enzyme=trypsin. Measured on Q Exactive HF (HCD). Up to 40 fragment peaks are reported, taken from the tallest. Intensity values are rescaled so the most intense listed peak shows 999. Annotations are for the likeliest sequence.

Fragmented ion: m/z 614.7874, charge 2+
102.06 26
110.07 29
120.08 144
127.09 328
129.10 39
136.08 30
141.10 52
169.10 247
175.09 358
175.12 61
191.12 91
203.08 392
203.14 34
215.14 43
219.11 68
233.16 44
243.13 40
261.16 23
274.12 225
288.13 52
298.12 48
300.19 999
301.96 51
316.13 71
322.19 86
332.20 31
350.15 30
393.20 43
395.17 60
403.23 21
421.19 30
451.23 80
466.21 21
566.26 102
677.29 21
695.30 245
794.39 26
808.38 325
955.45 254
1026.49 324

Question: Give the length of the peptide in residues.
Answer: 10 residues.

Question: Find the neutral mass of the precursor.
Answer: 1227.560 Da, which is the difference m/z − 1.00728 multiplied by 2.

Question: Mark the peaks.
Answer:
m/z 175.12: y1 +R
m/z 322.19: y2 +F
m/z 451.23: y3 +E
m/z 566.26: y4 +D
m/z 695.30: y5 +E
m/z 808.38: y6 +L
m/z 955.45: y7 +F
m/z 1026.49: y8 +A
m/z 203.08: b2 +AM
m/z 274.12: b3 +A
m/z 421.19: b4 +F
m/z 677.29: y5-H2O
m/z 175.09: a2
m/z 393.20: a4
m/z 191.12: AF-CO internal
m/z 215.14: LE-CO internal
m/z 219.11: AF internal
m/z 233.16: FL-CO internal
m/z 243.13: LE internal
m/z 261.16: FL internal
m/z 332.20: AFL internal
m/z 350.15: MAF internal
m/z 102.06: immonium E
m/z 120.08: immonium F

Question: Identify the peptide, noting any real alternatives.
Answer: AMAFLEDEFR
How sure: secure, 99%
Other candidates: none in contention

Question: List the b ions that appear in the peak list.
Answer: b2, b3 and b4.

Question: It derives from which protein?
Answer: Exocyst complex component EXO70C2 (EXO70C2, Q9FFX6), residues 188 to 197 (not unique: other genes encoding it, 1).